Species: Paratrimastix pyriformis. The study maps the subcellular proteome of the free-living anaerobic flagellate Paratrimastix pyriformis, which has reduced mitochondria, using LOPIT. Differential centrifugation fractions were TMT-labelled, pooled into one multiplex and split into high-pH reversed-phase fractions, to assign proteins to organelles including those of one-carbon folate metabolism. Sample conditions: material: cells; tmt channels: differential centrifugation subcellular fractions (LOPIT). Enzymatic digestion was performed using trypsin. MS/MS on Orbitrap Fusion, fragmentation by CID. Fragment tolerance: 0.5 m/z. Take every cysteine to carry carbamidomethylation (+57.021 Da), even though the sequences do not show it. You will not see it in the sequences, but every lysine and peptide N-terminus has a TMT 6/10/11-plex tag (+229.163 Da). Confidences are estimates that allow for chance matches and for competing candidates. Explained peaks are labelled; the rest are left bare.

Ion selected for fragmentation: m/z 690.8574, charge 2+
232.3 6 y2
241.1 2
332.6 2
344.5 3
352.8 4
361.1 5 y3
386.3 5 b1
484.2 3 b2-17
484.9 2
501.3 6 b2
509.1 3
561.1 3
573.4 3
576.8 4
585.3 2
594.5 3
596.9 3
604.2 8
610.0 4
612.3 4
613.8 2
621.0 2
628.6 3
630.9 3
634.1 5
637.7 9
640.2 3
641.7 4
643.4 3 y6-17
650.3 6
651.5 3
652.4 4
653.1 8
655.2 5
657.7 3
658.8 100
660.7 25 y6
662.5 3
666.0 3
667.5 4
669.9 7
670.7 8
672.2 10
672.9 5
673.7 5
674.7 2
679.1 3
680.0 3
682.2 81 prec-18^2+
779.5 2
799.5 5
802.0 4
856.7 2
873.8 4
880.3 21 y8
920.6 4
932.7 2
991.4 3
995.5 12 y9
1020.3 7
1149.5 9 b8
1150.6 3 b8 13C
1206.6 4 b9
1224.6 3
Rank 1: RDYGVAEEGR [99%]
PTMs: only the fixed ones; Molecular formula: C55[13C]4H94N17[15N]O20; Precursor error: +0.4 ppm; Backbone bonds with an ion: 6 of 9; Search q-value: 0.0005; Species: Paratrimastix pyriformis; Observed mass: 1379.700 Da; Residues the ladder does not order: Y3-G4, V5-E7